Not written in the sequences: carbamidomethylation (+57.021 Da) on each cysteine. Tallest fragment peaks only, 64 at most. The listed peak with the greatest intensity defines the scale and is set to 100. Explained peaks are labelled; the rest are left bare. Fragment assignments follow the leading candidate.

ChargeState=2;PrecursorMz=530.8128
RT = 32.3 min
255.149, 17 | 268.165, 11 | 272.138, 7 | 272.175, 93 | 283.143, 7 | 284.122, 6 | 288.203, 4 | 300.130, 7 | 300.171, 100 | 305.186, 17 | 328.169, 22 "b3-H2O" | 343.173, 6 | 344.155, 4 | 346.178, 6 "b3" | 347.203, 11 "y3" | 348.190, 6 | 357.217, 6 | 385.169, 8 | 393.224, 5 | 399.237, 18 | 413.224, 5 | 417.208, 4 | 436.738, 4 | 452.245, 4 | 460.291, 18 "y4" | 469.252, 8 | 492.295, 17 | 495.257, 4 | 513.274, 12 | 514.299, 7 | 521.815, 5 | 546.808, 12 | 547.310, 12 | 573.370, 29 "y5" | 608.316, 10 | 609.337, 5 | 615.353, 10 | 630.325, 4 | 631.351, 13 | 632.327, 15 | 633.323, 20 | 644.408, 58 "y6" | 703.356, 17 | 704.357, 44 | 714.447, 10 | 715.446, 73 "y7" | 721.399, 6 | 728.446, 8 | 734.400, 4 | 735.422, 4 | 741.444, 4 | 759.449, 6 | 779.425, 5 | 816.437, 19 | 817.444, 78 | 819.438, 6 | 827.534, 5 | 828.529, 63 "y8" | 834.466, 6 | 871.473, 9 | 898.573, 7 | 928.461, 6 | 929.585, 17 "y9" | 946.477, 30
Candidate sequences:
#1 MTLAALLTAR (99%)
Modified residues: none
Calculated monoisotopic mass: 1059.6111 Da
Matched intensity: 28%
Bonds covered: 7 of 9
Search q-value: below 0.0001
From protein: Zinc chelation protein SecC (BHS09_27775, A0AAE6G3W0)
Location: 366-375
Species: Myxococcus xanthus
Precursor neutral mass: 1059.611 Da
Residues whose order the peaks leave open: T8-R10

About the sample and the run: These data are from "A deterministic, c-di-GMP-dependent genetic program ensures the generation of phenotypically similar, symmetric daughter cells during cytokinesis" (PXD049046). Taxonomy: Myxococcus xanthus. Recorded for this sample: material: cells; treatment: biotin 100 µM and cephalexin 35 µg/ml; time: 4 h; medium: 1% CTT liquid medium; extract: streptavidin enrichment of biotinylated proteins, on-bead tryptic digest. The protease used was trypsin. Acquired on Orbitrap Exploris 480 with HCD.